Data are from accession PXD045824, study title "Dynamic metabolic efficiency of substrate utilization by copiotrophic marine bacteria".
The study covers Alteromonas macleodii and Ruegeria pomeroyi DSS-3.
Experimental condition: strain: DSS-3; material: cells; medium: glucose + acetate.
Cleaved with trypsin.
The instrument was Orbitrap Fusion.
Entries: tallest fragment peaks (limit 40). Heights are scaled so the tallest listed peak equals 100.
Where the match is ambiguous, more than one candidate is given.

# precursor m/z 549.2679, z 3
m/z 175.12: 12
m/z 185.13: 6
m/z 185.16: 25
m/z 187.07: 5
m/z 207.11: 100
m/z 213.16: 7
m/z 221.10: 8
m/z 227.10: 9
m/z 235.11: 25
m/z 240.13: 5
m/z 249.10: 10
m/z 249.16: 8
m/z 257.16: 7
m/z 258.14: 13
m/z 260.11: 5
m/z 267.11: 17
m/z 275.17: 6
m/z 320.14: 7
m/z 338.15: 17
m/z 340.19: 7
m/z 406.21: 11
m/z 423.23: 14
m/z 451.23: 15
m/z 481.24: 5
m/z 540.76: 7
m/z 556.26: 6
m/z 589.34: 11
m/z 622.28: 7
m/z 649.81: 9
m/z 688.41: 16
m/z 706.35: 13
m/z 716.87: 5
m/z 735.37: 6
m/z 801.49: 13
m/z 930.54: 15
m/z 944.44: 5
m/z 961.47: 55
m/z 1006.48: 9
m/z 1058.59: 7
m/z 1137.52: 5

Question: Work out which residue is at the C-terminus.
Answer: Lysine [K].

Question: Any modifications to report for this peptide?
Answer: Negative.

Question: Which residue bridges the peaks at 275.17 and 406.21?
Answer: The gap is 131.04, which matches methionine (M), residue mass 131.04.

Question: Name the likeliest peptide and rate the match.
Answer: AYLAEHPELSEMQK
Probability correct: 99%

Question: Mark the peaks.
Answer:
mz,ion
185.13,internal LA
207.11,a2
227.10,internal PE
235.11,b2
249.10,internal EH-H2O
257.16,y2-H2O
258.14,y2-NH3
260.11,internal MQ
267.11,internal EH
275.17,y2
320.14,internal AEH-H2O
338.15,internal AEH
340.19,internal PEL
406.21,y3
451.23,internal LAEH
481.24,y8++
540.76,y9-H2O++
556.26,internal PELSE
622.28,y5
649.81,y11++
706.35,y12++
735.37,y6
944.44,y8-NH3
961.47,y8
Likely co-fragmented peptide: VLDASTQEIVNTAKR, 3+, precursor 548.97. Ions: y1 175.12, b2 213.16, y5 589.34, y6 688.41, y7 801.49, y8 930.54, y9 1058.59